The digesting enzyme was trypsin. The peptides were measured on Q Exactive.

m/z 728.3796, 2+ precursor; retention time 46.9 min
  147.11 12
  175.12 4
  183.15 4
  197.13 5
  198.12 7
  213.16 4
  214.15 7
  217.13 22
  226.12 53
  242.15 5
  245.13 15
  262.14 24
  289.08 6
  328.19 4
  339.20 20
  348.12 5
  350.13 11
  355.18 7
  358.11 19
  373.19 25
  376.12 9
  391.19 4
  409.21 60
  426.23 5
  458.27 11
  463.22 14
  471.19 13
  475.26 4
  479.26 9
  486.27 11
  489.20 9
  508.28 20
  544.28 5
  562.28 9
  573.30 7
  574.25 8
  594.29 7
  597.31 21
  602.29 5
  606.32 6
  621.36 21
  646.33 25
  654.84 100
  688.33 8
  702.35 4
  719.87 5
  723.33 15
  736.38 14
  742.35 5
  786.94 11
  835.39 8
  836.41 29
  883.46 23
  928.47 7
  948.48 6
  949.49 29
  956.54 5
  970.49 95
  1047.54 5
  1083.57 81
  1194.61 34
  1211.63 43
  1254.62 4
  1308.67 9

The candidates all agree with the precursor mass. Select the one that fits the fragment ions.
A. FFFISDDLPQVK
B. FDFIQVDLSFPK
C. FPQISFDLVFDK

Answer: C
Matched fragment ions of the b and y series: 3 for A, 3 for B and 20 for C.

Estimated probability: 0.99
Ions assigned:
654.84 → y11^2
970.49 → y8
1083.57 → y9
409.21 → y3
226.12 → internal-PQ
1211.63 → y10
1194.61 → b10
373.19 → b3
646.33 → y11-NH3^2
262.14 → y2
883.46 → y7
217.13 → a2
597.31 → y10-H2O^2
621.36 → y5
508.28 → y4
339.20 → internal-PQI
245.13 → b2
736.38 → y6
463.22 → internal-ISFD
147.11 → y1
350.13 → internal-SFD
458.27 → a4
486.27 → b4
1308.67 → y11
688.33 → internal-PQISFD
835.39 → b7
214.15 → internal-QI-CO
198.12 → internal-PQ-CO
573.30 → b5
355.18 → b3-H2O
948.48 → b8
606.32 → y10^2
242.15 → internal-QI
426.23 → internal-PQIS
719.87 → p-NH3^2
391.19 → y3-H2O
328.19 → internal-DLV
702.35 → b6-H2O
213.16 → internal-LV
475.26 → internal-FDLV